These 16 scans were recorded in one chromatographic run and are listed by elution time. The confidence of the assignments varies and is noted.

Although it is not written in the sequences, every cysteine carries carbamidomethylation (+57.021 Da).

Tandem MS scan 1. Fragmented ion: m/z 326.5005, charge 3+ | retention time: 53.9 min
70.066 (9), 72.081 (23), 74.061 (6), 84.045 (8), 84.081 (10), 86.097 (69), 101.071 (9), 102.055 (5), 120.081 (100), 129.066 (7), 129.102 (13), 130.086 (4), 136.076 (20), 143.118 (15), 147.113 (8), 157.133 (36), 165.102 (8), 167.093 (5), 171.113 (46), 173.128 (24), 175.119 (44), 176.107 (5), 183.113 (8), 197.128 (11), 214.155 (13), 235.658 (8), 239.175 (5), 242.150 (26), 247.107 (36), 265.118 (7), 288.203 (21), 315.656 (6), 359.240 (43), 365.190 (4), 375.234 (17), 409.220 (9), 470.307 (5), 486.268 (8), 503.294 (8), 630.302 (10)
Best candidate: FTVSHQMK (very weak, 30%); another sequence or form (moderate, 70%)
Annotated peaks:
147.113	y1
74.061	y1++
630.302	y5
315.656	y5++
365.190	y6++
129.102	y1-H2O
130.086	y1-NH3
72.081	immonium V
84.045	immonium Q-NH3
84.081	immonium K-NH3
101.071	immonium Q
120.081	immonium F

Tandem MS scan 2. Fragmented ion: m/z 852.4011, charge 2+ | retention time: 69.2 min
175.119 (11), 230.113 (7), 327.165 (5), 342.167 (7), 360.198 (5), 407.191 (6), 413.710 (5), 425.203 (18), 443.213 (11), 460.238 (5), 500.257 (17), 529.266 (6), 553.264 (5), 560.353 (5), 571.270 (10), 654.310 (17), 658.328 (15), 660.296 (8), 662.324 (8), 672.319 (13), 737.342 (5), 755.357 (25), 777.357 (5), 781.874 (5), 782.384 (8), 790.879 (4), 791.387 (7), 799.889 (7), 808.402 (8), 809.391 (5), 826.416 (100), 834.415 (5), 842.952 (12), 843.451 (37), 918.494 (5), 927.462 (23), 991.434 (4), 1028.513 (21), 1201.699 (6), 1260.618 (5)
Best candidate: KRFDDDEAFQSTSR as its M+2 isotope (weak, 55%); another sequence or form (weak, 45%)
Annotated peaks:
175.119	y1
662.324	b5
777.357	b6

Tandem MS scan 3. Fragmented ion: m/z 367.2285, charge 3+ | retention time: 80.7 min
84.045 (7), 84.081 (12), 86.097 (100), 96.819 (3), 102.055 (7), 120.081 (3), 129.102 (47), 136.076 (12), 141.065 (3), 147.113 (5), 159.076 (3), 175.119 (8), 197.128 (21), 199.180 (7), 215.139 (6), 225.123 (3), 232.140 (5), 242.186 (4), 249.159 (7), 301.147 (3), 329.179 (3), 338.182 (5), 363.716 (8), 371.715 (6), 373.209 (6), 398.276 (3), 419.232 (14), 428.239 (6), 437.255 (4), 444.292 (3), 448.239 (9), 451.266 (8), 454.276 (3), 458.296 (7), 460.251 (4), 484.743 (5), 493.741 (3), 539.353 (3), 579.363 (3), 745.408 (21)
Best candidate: LLKPSITT(+27.99)AK (weak, 60%); LLKPSIT(+27.99)TAK (very weak, 30%)
Annotated peaks for the first candidate:
147.113	y1
448.239	y4
745.408	y7
373.209	y7++
437.255	y8++
539.353	b5
129.102	y1-H2O
329.179	y3-H2O
199.180	a2
197.128	IT-H2O internal
215.139	IT internal
242.186	LK internal
84.081	immonium K-NH3
86.097	immonium L/I

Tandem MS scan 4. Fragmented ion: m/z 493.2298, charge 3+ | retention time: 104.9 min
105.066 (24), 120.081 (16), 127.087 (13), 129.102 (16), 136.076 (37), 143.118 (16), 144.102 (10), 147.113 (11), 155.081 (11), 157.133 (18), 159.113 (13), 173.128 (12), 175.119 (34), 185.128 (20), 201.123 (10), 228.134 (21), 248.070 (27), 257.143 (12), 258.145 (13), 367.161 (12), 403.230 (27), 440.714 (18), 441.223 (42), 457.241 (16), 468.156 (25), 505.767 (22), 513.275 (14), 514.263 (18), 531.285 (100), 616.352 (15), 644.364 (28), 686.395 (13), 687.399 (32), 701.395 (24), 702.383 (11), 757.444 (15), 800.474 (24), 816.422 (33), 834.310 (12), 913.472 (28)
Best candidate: SCYGPPN(+0.98)GIQVER (very strong, 98%)
Annotated peaks:
175.119	y1
403.230	y3
531.285	y4
701.395	y6
816.422	y7
913.472	y8
457.241	y8++
505.767	y9++
248.070	b2
468.156	b4
834.310	b8
513.275	y4-H2O
514.263	y4-NH3
257.143	y4-H2O++
127.087	GP-CO internal
155.081	GP internal
228.134	QV internal
367.161	GPPN(+0.98) internal
136.076	immonium Y

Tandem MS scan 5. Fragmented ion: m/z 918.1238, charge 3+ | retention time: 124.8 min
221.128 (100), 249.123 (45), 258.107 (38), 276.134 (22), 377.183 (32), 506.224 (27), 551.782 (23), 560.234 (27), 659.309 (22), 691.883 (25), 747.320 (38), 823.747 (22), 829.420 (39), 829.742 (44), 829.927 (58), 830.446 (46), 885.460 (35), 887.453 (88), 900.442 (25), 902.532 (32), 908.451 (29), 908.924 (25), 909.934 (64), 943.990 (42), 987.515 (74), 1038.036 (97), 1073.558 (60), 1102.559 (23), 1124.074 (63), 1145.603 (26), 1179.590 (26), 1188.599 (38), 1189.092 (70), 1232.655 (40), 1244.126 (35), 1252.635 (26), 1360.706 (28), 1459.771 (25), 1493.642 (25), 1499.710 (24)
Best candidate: TFQETATSLN(+0.98)AQVQSQDGQVETLKK (moderate, 80%); TFQETATSLNAQ(+0.98)VQSQDGQVETLKK (very weak, 15%)
Annotated peaks for the first candidate:
902.532	y8
1145.603	y10
1232.655	y11
1360.706	y12
1459.771	y13
829.927	y15++
887.453	y16++
943.990	y17++
987.515	y18++
1038.036	y19++
1073.558	y20++
1124.074	y21++
1188.599	y22++
1252.635	y23++
249.123	b2
377.183	b3
506.224	b4
1179.590	y22-H2O++
1244.126	y23-NH3++
221.128	a2
258.107	QE internal
276.134	FQ internal
1189.092	y22++ M+1

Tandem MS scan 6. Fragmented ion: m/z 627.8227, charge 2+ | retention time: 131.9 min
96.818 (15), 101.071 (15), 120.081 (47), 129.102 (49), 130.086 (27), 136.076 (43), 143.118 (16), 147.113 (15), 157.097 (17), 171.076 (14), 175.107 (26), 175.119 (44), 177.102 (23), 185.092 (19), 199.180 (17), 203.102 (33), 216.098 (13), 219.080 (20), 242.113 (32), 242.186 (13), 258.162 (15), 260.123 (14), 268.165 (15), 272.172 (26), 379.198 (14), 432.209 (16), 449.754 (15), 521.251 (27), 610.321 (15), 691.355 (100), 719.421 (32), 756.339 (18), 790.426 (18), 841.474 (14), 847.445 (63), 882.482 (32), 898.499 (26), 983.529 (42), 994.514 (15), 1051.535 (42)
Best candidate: TTGFGVGLSVCR as its M+1 isotope (very strong, 99%)
Annotated peaks:
175.119	y1
521.251	y4
691.355	y6
790.426	y7
847.445	y8
994.514	y9
1051.535	y10
203.102	b2
260.123	b3
185.092	b2-H2O
242.113	b3-H2O
175.107	a2
129.102	GV-CO internal
157.097	GV internal
120.081	immonium F

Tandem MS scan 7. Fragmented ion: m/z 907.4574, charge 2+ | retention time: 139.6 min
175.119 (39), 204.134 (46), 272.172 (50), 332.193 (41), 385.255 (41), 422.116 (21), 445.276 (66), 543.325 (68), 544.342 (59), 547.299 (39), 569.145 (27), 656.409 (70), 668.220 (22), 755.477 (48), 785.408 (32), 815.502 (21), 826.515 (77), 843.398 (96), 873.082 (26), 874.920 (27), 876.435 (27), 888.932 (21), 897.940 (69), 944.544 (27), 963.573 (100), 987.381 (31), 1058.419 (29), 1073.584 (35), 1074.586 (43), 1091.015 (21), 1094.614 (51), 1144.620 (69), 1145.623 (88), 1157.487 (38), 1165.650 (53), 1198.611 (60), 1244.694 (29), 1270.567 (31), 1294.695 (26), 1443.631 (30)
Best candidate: GGESSTEAMHAVLGTPLR as its M+1 isotope (strong, 90%)
Annotated peaks:
175.119	y1
385.255	y3
543.325	y5
656.409	y6
755.477	y7
826.515	y8
963.573	y9
1094.614	y10
1165.650	y11
1294.695	y12
785.408	y15++
987.381	b10
1058.419	b11
1157.487	b12
1270.567	b13
897.940	precursor-H2O++

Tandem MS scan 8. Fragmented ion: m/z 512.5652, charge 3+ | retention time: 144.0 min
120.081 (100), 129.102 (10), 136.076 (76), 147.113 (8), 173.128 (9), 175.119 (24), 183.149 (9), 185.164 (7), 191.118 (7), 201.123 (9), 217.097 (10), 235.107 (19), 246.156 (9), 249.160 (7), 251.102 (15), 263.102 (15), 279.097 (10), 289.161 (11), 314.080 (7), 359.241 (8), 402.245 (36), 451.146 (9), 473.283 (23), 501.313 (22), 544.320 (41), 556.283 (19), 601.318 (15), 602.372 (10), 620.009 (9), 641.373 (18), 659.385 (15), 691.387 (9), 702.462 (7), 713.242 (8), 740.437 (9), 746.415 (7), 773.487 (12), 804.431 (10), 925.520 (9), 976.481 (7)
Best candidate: FDYDGDYGTVLNR as its M+1 isotope (very strong, 99%)
Annotated peaks:
175.119	y1
289.161	y2
402.245	y3
501.313	y4
659.385	y6
263.102	b2
713.242	b6
641.373	y6-H2O
804.431	y7-H2O
976.481	y9-H2O
235.107	a2
173.128	TV-CO internal
201.123	TV internal
251.102	DY-CO internal
279.097	DY internal
451.146	DYDG internal
120.081	immonium F
136.076	immonium Y

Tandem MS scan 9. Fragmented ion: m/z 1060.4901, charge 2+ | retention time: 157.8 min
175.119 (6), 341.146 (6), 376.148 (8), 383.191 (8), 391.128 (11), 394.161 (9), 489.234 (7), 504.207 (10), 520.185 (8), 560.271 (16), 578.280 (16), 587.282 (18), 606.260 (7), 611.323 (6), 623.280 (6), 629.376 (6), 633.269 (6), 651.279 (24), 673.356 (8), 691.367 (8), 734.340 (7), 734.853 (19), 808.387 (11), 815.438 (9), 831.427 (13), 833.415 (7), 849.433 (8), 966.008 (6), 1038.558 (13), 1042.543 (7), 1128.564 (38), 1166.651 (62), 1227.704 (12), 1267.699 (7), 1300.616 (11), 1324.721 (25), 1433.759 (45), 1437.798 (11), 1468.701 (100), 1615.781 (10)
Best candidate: GM(+15.99)ADLFPAGDPTDADQALAAR as its M+1 isotope (strong, 90%)
Annotated peaks:
175.119	y1
629.376	y6
815.438	y8
1128.564	y11
1300.616	y13
1468.701	y15
734.853	y15++
1615.781	y16
808.387	y16++
391.128	b4
504.207	b5
651.279	b6
587.282	b6-CH4SO
633.269	b6-H2O
341.146	PAGD internal

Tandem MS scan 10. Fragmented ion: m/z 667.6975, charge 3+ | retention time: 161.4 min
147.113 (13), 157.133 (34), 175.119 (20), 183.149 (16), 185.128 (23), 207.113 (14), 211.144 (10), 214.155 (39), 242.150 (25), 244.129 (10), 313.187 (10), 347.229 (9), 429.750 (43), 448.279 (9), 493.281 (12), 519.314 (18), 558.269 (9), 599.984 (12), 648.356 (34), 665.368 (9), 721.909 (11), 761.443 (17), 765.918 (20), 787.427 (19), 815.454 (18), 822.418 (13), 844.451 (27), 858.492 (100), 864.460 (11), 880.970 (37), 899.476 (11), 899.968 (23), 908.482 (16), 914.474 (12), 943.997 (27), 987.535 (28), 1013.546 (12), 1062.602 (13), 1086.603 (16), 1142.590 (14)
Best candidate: LAQNMLDKVEPLEATSLK as its M+1 isotope (very strong, 99%)
Annotated peaks:
147.113	y1
347.229	y3
448.279	y4
519.314	y5
648.356	y6
761.443	y7
858.492	y8
429.750	y8++
987.535	y9
1086.603	y10
665.368	y12++
721.909	y13++
787.427	y14++
844.451	y15++
908.482	y16++
943.997	y17++
185.128	b2
313.187	b3
558.269	b5
914.474	b8
1013.546	b9
1142.590	b10
899.476	y16-H2O++
899.968	y16-NH3++
157.133	a2
183.149	PL-CO internal
211.144	PL internal
244.129	DK internal

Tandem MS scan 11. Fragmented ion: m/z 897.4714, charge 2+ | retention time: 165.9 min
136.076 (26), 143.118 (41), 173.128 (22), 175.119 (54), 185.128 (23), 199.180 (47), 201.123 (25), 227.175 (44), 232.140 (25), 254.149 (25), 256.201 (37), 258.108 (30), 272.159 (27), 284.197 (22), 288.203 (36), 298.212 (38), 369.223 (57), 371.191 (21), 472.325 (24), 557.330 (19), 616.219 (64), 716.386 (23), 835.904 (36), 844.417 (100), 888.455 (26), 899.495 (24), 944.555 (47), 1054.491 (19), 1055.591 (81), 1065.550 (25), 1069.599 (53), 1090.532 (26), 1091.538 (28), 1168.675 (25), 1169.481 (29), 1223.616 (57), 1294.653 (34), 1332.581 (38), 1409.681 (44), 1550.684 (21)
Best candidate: YGFGAEVGISTQTLPPR as its M+1 isotope (moderate, 80%); another sequence or form (very weak, 20%)
Annotated peaks:
175.119	y1
369.223	y3
899.495	y8
1069.599	y10
1168.675	y11
888.455	precursor-NH3++
136.076	immonium Y

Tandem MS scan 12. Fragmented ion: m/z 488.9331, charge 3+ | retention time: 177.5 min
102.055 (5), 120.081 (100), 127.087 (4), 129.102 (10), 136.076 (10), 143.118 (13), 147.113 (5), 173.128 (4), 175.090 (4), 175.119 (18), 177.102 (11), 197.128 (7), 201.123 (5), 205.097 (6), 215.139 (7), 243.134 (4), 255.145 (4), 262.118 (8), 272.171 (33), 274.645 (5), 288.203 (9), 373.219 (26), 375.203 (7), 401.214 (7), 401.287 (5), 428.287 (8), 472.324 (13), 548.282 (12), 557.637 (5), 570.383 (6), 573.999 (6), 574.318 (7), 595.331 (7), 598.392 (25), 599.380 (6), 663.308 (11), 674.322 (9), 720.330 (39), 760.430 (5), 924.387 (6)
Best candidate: KVSILGFGS(+27.99)FEPR (strong, 90%)
Annotated peaks:
175.119	y1
272.171	y2
401.214	y3
548.282	y4
274.645	y4++
663.308	y5
720.330	y6
428.287	b4
598.392	b6
255.145	y2-NH3
173.128	SI-CO internal
177.102	GF-CO internal
201.123	SI internal
205.097	GF internal
262.118	GFG internal
375.203	LGFG internal
102.055	immonium E
120.081	immonium F

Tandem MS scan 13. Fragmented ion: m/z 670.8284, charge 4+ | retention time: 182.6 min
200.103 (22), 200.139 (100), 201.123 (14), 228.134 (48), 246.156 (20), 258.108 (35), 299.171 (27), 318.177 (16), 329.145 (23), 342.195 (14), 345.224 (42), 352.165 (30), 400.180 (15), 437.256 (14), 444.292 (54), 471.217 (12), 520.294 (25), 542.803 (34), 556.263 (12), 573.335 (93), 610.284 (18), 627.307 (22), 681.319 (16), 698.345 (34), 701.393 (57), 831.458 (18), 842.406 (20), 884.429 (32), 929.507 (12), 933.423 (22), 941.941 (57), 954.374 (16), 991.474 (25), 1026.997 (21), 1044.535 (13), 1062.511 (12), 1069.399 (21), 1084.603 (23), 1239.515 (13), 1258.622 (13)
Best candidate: NIAADAAAVDGVESHDVDDLQEVVAR as its M+1 isotope (very strong, 99%)
Annotated peaks:
246.156	y2
345.224	y3
444.292	y4
573.335	y5
701.393	y6
929.507	y8
1044.535	y9
1258.622	y11
884.429	y16++
941.941	y17++
991.474	y18++
1026.997	y19++
1062.511	y20++
228.134	b2
299.171	b3
627.307	b7
698.345	b8
342.195	y6-H2O++
610.284	b7-NH3
681.319	b8-NH3
200.139	a2
258.108	QE internal
329.145	AADA internal

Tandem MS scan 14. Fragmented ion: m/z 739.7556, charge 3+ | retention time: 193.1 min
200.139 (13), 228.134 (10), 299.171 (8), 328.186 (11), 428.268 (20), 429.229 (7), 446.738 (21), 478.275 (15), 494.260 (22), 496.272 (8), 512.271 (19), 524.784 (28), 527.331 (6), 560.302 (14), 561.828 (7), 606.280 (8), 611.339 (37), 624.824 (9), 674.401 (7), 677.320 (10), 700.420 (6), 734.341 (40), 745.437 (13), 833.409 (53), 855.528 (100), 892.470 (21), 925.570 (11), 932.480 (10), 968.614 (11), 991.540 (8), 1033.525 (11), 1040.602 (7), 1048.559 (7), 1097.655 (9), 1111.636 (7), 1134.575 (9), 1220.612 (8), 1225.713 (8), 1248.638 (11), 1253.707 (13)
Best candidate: AGLHVPVAM(+15.99)VGAELPAVNLTIK as its M+1 isotope (strong, 90%)
Annotated peaks:
855.528	y8
428.268	y8++
968.614	y9
1097.655	y10
1225.713	y12
478.275	b5
674.401	b7
745.437	b8
892.470	b9
446.738	b9++
991.540	b10
496.272	b10++
1048.559	b11
524.784	b11++
560.302	b12++
1248.638	b13
624.824	b13++
200.139	NL-CO internal
228.134	NL internal

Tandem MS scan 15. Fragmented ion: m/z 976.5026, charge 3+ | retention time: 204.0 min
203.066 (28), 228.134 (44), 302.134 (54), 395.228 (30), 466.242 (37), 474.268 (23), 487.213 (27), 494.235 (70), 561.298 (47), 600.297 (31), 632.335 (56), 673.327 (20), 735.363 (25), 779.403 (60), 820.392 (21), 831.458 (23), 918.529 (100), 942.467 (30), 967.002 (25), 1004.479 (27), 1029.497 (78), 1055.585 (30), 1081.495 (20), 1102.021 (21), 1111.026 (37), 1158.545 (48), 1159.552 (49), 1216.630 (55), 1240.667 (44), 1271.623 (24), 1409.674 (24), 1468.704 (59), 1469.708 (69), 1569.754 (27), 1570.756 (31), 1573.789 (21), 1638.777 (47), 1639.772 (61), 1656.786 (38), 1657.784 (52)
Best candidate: VAADHPEVDFLSAGYLGQHPLVVDTFK as its M+2 isotope (strong, 90%)
Annotated peaks:
395.228	y3
918.529	y8
1055.585	y9
1240.667	y11
1216.630	y22++
494.235	b5
1081.495	b10
1409.674	b14
1004.479	b19++
466.242	a5

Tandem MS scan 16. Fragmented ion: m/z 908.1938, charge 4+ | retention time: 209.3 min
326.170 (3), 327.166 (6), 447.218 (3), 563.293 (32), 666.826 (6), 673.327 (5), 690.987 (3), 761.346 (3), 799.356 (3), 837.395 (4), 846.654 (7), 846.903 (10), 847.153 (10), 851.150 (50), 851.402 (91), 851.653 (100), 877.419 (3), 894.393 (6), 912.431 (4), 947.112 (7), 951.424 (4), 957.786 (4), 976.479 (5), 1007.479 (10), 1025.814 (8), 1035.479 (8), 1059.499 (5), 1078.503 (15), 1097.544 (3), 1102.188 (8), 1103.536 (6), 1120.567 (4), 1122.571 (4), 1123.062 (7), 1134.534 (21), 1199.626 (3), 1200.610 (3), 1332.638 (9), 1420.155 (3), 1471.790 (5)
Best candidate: LIPAGTGFSGFEEELQ(+0.98)KEAGPHPDILSEDPAGYR as its M+1 isotope (very weak, 35%); LIPAGTGFSGFEEELQKEAGPHPDILSEDPAGYR as its M+2 isotope (very weak, 20%); another sequence or form (weak, 45%)
Annotated peaks for the first candidate:
563.293	y5
894.393	y8
1007.479	y9
1120.567	y10
1332.638	y12
666.826	y12++
912.431	y17++
976.479	y18++
1097.544	y20++
851.402	y32++++
1103.536	y10-NH3
851.653	y32++++ M+1

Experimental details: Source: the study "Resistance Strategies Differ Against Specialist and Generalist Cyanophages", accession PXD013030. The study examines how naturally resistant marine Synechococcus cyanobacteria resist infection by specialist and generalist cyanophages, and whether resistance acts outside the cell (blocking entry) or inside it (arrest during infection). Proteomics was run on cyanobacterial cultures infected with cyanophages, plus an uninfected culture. Sample conditions: organism: Synechococcus; treatment: uninfected. The protease used was trypsin. Instrument: Q Exactive; fragmentation: HCD.